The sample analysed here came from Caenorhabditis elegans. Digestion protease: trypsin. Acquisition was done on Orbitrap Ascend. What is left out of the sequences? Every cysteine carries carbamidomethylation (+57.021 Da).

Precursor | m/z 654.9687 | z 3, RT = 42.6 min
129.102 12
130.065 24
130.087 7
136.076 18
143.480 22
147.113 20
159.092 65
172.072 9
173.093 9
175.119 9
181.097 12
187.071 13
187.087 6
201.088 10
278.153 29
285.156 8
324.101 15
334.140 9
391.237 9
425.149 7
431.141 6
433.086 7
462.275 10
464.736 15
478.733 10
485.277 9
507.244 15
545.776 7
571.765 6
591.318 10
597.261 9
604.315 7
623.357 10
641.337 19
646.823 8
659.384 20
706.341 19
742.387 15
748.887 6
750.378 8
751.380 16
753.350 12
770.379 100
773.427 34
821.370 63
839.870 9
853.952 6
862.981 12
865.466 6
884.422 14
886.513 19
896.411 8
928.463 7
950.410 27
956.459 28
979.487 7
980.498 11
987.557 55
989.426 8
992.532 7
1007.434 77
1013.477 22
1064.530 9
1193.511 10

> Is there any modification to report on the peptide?
No modification to report.

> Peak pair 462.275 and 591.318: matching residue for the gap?
The gap comes to 129.043. The residue that fits is glutamate (E), residue mass 129.043.

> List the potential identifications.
{"NGIRAEEWGEDDEAIMK": "99%"}

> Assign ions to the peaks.
147.11 -> y1, 278.15 -> y2, 391.24 -> y3, 462.28 -> y4, 591.32 -> y5, 706.34 -> y6, 821.37 -> y7, 950.41 -> y8, 1007.43 -> y9, 1193.51 -> y10, 597.26 -> y10^2, 839.87 -> y14^2, 896.41 -> y15^2, 172.07 -> b2, 285.16 -> b3, 641.34 -> b6, 770.38 -> b7, 956.46 -> b8, 478.73 -> b8^2, 1013.48 -> b9, 507.24 -> b9^2, 571.77 -> b10^2, 129.10 -> y1-H2O, 130.09 -> y1-NH3, 989.43 -> y9-H2O, 753.35 -> b7-NH3, 742.39 -> a7, 928.46 -> a8, 173.09 -> AE-CO internal, 187.07 -> GE internal, 201.09 -> AE internal, 431.14 -> DDEA internal, 159.09 -> immonium W

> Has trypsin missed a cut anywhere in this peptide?
1, on the C-terminal side of R4.

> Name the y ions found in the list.
y1, y2, y3, y4, y5, y6, y7, y8, y9, y10, y14 and y15.

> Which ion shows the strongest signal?
The peak at m/z 770.379 belongs to b7, i.e. the first 7 residues (NGIRAEE), charge 1+.